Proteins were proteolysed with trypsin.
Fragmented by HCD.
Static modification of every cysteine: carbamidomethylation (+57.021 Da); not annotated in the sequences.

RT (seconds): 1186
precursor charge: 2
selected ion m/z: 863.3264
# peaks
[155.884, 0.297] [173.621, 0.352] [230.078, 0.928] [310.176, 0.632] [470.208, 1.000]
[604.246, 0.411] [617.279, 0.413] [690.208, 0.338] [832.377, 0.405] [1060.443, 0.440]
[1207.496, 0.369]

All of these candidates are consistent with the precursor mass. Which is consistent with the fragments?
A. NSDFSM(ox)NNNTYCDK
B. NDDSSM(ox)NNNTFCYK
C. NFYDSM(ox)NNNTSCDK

Answer: B, NDDSSM(ox)NNNTFCYK. Count the b and y ions that match: 0 for A, 8 for B and 0 for C.

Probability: 99%
Identified fragments:
mz,ion
310.176,y2
470.208,y3
617.279,y4
832.377,y6
1060.443,y8
1207.496,y9
604.246,y9^2+
230.078,b2